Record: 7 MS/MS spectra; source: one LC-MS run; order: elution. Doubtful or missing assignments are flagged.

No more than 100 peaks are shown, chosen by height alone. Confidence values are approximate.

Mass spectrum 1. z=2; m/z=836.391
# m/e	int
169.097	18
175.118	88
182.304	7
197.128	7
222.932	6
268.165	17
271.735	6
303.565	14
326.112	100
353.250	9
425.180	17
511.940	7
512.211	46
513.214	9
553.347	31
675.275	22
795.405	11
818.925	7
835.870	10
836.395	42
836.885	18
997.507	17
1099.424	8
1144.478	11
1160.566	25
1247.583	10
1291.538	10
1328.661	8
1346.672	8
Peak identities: 175.118 [y1], 326.112 [y2], 425.180 [y3], 512.211 [y4], 675.275 [y5], 1291.538 [y11], 169.097 [b2], 268.165 [b3], 997.507 [b10], 1160.566 [b11], 1346.672 [b13], 1328.661 [b13-18], 836.395 [precursor^2], 197.128 [int(PV)], 513.214 [y4 iso1]
Putative peptide: APVIFSHSSAYSVC[Trioxidation]R [90%]
Modified residues: trioxidation on C14
Formula: C72H110N20O24S
Cleavages seen: 8 of 14
Organism: Bos taurus

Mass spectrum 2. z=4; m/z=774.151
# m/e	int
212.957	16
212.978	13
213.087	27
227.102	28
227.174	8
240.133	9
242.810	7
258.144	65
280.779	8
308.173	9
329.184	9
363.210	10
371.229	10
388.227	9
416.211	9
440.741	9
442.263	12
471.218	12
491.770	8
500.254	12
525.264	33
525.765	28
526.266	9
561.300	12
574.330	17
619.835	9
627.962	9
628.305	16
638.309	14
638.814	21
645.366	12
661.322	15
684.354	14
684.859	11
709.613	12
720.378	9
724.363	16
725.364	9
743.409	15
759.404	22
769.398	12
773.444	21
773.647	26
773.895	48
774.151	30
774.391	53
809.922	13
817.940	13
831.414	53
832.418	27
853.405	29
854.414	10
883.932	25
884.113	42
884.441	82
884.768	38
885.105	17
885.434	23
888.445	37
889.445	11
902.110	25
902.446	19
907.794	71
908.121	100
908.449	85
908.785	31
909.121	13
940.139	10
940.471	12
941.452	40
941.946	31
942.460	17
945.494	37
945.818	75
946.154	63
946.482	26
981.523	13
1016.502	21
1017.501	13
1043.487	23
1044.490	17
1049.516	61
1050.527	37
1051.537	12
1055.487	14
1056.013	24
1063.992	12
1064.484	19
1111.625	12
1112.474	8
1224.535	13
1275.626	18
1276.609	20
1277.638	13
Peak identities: 388.227 [y3], 743.409 [y6], 440.741 [y7^2], 981.523 [y8], 619.835 [y10^2], 684.354 [y11^2], 883.932 [y15^2], 941.452 [y16^2], 627.962 [y16^3], 884.113 [y23^3], 907.794 [y24^3], 945.494 [y25^3], 258.144 [b3], 371.229 [b4], 442.263 [b5], 1111.625 [b11], 1056.013 [b20^2], 902.110 [b25^3], 240.133 [b3-18], 769.398 [precursor-17^4], 773.647 [precursor^4], 684.859 [y11^2 iso1], 773.895 [precursor^4 iso1], 774.151 [precursor^4 iso2], 884.441 [y23^3 iso1], 884.768 [y23^3 iso2], 885.105 [y23^3 iso3], 902.446 [b25^3 iso1], 908.121 [y24^3 iso1], 908.449 [y24^3 iso2], 908.785 [y24^3 iso3], 941.946 [y16^2 iso1]
Putative peptide: SGLLAGDRLVEVN[Deamidated]GENVEKETHQQVVNR with an M+2 precursor [70%]; or SGLLAGDRLVEVNGEN[Deamidated]VEKETHQQVVNR with an M+2 precursor [20%]
Organism: Bos taurus

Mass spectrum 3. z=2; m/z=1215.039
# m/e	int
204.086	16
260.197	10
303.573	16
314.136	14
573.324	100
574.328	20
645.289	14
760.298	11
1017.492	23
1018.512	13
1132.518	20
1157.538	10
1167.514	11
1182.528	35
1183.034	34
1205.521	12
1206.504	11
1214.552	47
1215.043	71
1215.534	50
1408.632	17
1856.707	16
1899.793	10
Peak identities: 260.197 [y2], 573.324 [y5], 1017.492 [y9], 1132.518 [y10], 1408.632 [y12], 645.289 [b6], 760.298 [b7], 1167.514 [b10], 1182.528 [precursor-64^2], 1205.521 [precursor-18^2], 314.136 [int(PSE)], 574.328 [y5 iso1], 1183.034 [precursor-64^2 iso1]
Putative peptide: DSAQKDDM[Oxidation]IFEDC[Propionamide]GNVPSELK with an M+1 precursor [90%]
Modified residues: oxidation on M8 and propionamide on C13
Formula: C100H158N26O40S2
Cleavages seen: 8 of 20
Organism: Bos taurus

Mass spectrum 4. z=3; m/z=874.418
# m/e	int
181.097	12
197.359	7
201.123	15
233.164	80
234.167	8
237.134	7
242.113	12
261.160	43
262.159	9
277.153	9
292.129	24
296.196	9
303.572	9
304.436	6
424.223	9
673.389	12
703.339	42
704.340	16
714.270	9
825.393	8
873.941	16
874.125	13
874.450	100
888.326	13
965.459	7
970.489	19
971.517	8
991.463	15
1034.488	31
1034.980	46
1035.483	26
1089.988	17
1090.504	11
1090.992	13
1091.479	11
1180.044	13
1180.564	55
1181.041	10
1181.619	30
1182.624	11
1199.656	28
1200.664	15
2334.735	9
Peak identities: 703.339 [y6], 970.489 [y9], 1034.488 [y20^2], 1180.044 [y22^2], 261.160 [b2], 424.223 [b3], 1089.988 [y21-17^2], 233.164 [a2], 242.113 [int(PSG)], 277.153 [int(LY)], 292.129 [int(YQ)], 234.167 [a2 iso1], 704.340 [y6 iso1]
Putative peptide: FLYQSSSASTDHDPLGPLPSGWEK with an M+2 precursor [60%]

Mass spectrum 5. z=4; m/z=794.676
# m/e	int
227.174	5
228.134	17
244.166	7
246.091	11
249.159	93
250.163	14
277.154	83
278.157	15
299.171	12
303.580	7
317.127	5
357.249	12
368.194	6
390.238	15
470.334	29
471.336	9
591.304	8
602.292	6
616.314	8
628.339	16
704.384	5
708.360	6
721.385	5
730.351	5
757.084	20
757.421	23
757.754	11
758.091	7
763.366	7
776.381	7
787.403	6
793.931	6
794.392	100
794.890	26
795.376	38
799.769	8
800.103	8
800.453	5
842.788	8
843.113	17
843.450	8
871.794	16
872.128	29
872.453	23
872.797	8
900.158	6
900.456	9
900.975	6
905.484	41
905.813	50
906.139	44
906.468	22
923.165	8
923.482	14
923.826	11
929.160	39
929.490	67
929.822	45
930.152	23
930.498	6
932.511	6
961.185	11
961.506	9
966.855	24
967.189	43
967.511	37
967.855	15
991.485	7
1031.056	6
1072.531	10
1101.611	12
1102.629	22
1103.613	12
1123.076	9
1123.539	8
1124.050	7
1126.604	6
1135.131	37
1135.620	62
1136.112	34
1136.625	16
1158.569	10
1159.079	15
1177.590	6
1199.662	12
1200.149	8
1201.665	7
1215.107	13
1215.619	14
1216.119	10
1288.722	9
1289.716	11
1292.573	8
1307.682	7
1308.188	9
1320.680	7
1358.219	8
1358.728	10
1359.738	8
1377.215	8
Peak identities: 357.249 [y3], 470.334 [y4], 1135.131 [y19^2], 757.084 [y19^3], 843.113 [y21^3], 1307.682 [y22^2], 872.128 [y22^3], 1358.219 [y23^2], 277.154 [b2], 390.238 [b3], 1126.604 [y19-17^2], 249.159 [a2], 250.163 [a2 iso1], 278.157 [b2 iso1], 471.336 [y4 iso1], 757.421 [y19^3 iso1], 757.754 [y19^3 iso2], 758.091 [y19^3 iso3], 843.450 [y21^3 iso1], 1308.188 [y22^2 iso1], 1358.728 [y23^2 iso1]
Putative peptide: YLIATSEQ[Deamidated]PIAALHRDEWLRPEDLPIK [35%]

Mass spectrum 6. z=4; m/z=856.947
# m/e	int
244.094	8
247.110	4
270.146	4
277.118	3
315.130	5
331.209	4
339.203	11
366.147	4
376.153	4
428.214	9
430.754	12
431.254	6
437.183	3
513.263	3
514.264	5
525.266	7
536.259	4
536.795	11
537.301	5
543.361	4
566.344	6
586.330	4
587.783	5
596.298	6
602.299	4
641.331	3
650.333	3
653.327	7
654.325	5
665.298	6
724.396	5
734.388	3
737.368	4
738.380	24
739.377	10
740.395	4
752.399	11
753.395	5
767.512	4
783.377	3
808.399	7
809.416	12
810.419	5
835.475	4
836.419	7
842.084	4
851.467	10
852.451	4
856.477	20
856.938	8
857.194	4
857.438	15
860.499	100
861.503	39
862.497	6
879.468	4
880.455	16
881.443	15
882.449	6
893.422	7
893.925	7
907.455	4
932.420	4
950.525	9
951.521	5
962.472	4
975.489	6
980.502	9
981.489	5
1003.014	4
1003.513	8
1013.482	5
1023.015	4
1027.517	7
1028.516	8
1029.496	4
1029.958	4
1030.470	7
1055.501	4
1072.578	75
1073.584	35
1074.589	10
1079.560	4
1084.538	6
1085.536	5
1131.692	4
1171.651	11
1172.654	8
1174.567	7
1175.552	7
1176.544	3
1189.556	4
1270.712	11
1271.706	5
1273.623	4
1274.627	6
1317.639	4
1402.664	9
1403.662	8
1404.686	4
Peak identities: 331.209 [y3], 543.361 [y5], 860.499 [y8], 430.754 [y8^2], 1072.578 [y10], 536.795 [y10^2], 1171.651 [y11], 586.330 [y11^2], 1270.712 [y12], 428.214 [b4], 525.266 [b5], 738.380 [b7], 809.416 [b8], 880.455 [b9], 1027.517 [b10], 1174.567 [b11], 1273.623 [b12], 1402.664 [b13], 852.451 [a9], 244.094 [int(QD)], 247.110 [int(M[Oxidation]V)], 315.130 [int(QGE)], 339.203 [int(PIQ)], 366.147 [int(AFM[Oxidation])], 376.153 [int(M[Oxidation]VE)], 437.183 [int(AAFM[Oxidation])], 431.254 [y8^2 iso1], 537.301 [y10^2 iso1], 739.377 [b7 iso1], 810.419 [b8 iso1], 861.503 [y8 iso1], 1028.516 [b10 iso1], 1073.584 [y10 iso1], 1074.589 [y10 iso2], 1172.654 [y11 iso1], 1271.706 [y12 iso1], 1274.627 [b12 iso1], 1403.662 [b13 iso1]
Putative peptide: ALQDPNVAAFM[Oxidation]VEPIQGEAGVVVPDPGYLVGVR with an M+1 precursor [98%]
Modified residues: oxidation on M11
Formula: C154H243N39O47S
Cleavages seen: 15 of 32
Organism: Bos taurus

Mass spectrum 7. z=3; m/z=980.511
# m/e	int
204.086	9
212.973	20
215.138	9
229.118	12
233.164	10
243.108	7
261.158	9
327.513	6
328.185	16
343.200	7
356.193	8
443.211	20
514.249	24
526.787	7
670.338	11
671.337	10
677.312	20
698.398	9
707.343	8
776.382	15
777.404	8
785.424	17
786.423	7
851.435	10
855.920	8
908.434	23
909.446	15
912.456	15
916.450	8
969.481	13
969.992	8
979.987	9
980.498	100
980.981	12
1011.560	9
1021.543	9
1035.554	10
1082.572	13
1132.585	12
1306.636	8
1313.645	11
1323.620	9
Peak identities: 698.398 [y7], 785.424 [y8], 1035.554 [y10], 855.920 [y17^2], 912.456 [y18^2], 969.481 [y19^2], 1082.572 [y21^2], 229.118 [b2], 328.185 [b3], 443.211 [b4], 514.249 [b5], 677.312 [b6], 776.382 [b7], 1132.585 [y11-18], 980.498 [precursor^3], 243.108 [int(AGN)], 356.193 [int(AGNI)], 786.423 [y8 iso1]
Putative peptide: [Formyl]-SIVDAYVLLNLGDSVTTDHISPAGNIAR [40%]

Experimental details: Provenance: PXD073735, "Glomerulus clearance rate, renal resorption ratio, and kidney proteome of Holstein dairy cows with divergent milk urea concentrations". The biological source of the sample is Bos taurus. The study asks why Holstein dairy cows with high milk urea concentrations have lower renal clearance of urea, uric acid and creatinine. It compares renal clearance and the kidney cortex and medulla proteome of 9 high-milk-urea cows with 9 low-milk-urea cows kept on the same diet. Proteolysis: trypsin. The instrument was Q Exactive HF.